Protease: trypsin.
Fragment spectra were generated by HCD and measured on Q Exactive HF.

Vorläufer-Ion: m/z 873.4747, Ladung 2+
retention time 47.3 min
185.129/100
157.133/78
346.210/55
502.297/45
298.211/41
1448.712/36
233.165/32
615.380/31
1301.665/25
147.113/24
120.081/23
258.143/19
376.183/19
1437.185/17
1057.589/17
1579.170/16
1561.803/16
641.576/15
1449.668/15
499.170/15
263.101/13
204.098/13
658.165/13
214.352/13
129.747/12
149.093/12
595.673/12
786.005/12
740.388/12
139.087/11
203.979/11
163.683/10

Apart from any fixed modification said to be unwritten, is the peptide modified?
None to report.

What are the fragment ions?
147.113 → y1
346.210 → y3
502.297 → y5
615.380 → y6
1057.589 → y10
1448.712 → y13
1561.803 → y14
185.129 → b2
298.211 → b3
1301.665 → b12
258.143 → y2-17
157.133 → a2
263.101 → FD internal
376.183 → LFD internal
120.081 → F immonium

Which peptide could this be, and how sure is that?
AILFDESQNIIGVAQK, very strong, 99%